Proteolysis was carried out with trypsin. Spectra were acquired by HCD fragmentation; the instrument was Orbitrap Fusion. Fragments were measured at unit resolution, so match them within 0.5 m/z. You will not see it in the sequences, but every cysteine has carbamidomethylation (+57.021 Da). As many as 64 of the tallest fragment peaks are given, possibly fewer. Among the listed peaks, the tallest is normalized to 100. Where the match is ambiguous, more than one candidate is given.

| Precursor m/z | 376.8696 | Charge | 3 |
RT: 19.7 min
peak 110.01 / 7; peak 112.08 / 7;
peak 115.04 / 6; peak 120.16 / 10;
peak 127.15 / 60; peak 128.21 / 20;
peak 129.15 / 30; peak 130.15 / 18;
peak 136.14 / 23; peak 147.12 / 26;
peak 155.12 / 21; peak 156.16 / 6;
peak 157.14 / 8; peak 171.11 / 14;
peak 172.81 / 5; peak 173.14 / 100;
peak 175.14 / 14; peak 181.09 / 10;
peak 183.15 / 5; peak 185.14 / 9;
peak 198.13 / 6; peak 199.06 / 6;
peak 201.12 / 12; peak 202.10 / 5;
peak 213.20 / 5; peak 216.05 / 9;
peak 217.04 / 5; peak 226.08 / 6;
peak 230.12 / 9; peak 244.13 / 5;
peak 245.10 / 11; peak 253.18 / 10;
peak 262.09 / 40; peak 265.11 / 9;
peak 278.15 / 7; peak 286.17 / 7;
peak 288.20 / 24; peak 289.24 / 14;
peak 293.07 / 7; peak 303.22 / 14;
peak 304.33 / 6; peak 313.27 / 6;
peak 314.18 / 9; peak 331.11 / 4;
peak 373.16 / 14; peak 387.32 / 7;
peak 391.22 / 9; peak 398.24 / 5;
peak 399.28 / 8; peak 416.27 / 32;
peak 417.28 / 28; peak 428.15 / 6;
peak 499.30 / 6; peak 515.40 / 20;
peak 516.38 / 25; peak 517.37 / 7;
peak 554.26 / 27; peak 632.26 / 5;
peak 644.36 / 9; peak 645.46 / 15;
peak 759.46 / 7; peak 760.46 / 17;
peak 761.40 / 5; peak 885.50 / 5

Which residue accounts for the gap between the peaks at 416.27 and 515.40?
The match is valine (V): gap 99.13, residue mass 99.07.

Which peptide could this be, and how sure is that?
GPTNDEVLRK (90%); or EASAAVVAGTPR (5%)
More than one sequence is compatible with the scan.

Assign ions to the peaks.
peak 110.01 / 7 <unknown>; peak 112.08 / 7 <unknown>;
peak 115.04 / 6 <unknown>; peak 120.16 / 10 <unknown>;
peak 127.15 / 60 <a(2)>; peak 128.21 / 20 <unknown>;
peak 129.15 / 30 <y(1)-H2O>; peak 130.15 / 18 <unknown>;
peak 136.14 / 23 <unknown>; peak 147.12 / 26 <y(1)>;
peak 155.12 / 21 <b(2)>; peak 156.16 / 6 <unknown>;
peak 157.14 / 8 <unknown>; peak 171.11 / 14 <unknown>;
peak 172.81 / 5 <unknown>; peak 173.14 / 100 <unknown>;
peak 175.14 / 14 <unknown>; peak 181.09 / 10 <unknown>;
peak 183.15 / 5 <unknown>; peak 185.14 / 9 <unknown>;
peak 198.13 / 6 <unknown>; peak 199.06 / 6 <unknown>;
peak 201.12 / 12 <unknown>; peak 202.10 / 5 <unknown>;
peak 213.20 / 5 <unknown>; peak 216.05 / 9 <unknown>;
peak 217.04 / 5 <unknown>; peak 226.08 / 6 <unknown>;
peak 230.12 / 9 <unknown>; peak 244.13 / 5 <unknown>;
peak 245.10 / 11 <unknown>; peak 253.18 / 10 <unknown>;
peak 262.09 / 40 <unknown>; peak 265.11 / 9 <unknown>;
peak 278.15 / 7 <unknown>; peak 286.17 / 7 <unknown>;
peak 288.20 / 24 <unknown>; peak 289.24 / 14 <unknown>;
peak 293.07 / 7 <unknown>; peak 303.22 / 14 <y(2)>;
peak 304.33 / 6 <unknown>; peak 313.27 / 6 <unknown>;
peak 314.18 / 9 <unknown>; peak 331.11 / 4 <unknown>;
peak 373.16 / 14 <unknown>; peak 387.32 / 7 <unknown>;
peak 391.22 / 9 <unknown>; peak 398.24 / 5 <unknown>;
peak 399.28 / 8 <y(3)-NH3>; peak 416.27 / 32 <y(3)>;
peak 417.28 / 28 <unknown>; peak 428.15 / 6 <unknown>;
peak 499.30 / 6 <unknown>; peak 515.40 / 20 <y(4)>;
peak 516.38 / 25 <unknown>; peak 517.37 / 7 <unknown>;
peak 554.26 / 27 <unknown>; peak 632.26 / 5 <unknown>;
peak 644.36 / 9 <y(5)>; peak 645.46 / 15 <unknown>;
peak 759.46 / 7 <y(6)>; peak 760.46 / 17 <unknown>;
peak 761.40 / 5 <unknown>; peak 885.50 / 5 <unknown>